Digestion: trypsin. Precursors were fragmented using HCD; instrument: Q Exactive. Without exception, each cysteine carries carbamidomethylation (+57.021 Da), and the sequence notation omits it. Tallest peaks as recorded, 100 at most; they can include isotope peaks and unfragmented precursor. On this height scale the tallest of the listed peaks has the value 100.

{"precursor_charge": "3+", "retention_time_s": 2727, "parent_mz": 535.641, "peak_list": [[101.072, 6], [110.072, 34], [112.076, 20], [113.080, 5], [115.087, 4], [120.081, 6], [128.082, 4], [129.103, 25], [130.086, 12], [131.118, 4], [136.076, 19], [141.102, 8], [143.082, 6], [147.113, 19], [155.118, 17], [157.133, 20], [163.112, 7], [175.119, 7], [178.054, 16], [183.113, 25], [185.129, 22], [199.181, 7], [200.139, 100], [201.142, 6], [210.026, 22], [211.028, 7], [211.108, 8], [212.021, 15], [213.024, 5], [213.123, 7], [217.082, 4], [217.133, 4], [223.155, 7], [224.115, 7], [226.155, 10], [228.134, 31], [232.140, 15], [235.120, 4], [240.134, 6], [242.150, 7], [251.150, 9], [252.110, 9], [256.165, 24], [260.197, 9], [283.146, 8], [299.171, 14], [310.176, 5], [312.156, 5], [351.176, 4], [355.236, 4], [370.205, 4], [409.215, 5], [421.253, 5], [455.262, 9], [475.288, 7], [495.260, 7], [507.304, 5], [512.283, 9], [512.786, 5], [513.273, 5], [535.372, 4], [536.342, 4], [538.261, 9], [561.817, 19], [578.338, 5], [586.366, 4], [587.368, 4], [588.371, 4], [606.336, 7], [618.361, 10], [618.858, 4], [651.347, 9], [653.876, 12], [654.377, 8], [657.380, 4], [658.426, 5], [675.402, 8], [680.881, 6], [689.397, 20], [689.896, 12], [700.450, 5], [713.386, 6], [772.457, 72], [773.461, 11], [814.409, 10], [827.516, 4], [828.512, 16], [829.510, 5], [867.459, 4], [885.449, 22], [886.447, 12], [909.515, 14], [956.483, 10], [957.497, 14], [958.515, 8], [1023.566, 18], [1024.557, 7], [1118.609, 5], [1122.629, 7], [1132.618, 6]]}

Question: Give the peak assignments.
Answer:
200.139  a2
772.457  y7
110.072  imm(H)
228.134  b2
129.103  y1-H2O
689.397  y13(2+)
147.113  y1
561.817  y10(2+)
1023.566  y9
299.171  b3
909.515  y8
653.876  y12(2+)
130.086  y1-NH3
689.896  y13(2+) isotope
773.461  y7 isotope
618.361  y11(2+)
455.262  y8(2+)
252.110  internal NH
260.197  y2
512.283  y9(2+)
654.377  y12(2+) isotope
211.108  b2-NH3
675.402  y6
242.150  internal QL
224.115  internal NH-CO
475.288  y4
1122.629  y10
201.142  a2 isotope
143.082  internal AA
101.072  imm(Q)
680.881  y13-NH3(2+)
512.786  y9(2+) isotope
588.371  y5
355.236  internal AALV
618.858  y11(2+) isotope
235.120  internal HP
115.087  internal AA-CO
370.205  b4
351.176  internal VNH

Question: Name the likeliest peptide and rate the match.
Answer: NLAALVNHPSLSQLK [confident, 99%]
Probable co-eluting peptide: IAAYIESFR (2+, m/z 535.29): y1 175.119, b2 185.129, b3 256.165, y4 538.261, y5 651.347, y6 814.409, y7 885.449, y8 956.483